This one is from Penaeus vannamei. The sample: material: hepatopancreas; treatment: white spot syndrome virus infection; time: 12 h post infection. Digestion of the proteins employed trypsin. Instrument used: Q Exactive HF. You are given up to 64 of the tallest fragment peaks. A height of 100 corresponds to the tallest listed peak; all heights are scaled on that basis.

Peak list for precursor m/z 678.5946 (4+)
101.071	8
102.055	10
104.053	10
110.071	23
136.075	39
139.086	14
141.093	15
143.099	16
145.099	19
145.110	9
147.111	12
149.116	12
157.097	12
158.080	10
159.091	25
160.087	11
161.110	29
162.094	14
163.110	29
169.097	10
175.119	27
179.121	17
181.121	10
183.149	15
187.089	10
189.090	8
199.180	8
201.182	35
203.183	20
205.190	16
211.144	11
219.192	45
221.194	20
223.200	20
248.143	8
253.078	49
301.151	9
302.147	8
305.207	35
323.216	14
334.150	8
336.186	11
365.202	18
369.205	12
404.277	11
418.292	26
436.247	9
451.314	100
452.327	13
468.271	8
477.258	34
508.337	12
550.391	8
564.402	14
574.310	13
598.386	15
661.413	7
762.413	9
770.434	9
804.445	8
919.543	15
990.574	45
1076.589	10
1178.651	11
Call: [iTRAQ8plex]-GDPPVAADATFSMNSSNFFK[iTRAQ8plex] [90%]
Elemental formula: C107[13C]14H183N29[15N]2O37S
Mass error: -1.1 ppm
Intensity explained: 16%
Protein: SCP2 domain-containing protein (C7M84_020311, A0A3R7MHG5)
Position in protein: 64-83
Protein's organism: Penaeus vannamei
Observed mass: 2710.349 Da
Ions assigned: 104.053 [imm(M)] | 451.314 [y1] | 477.258 [b2] | 574.310 [b3] | 598.386 [y2] | 770.434 [b5]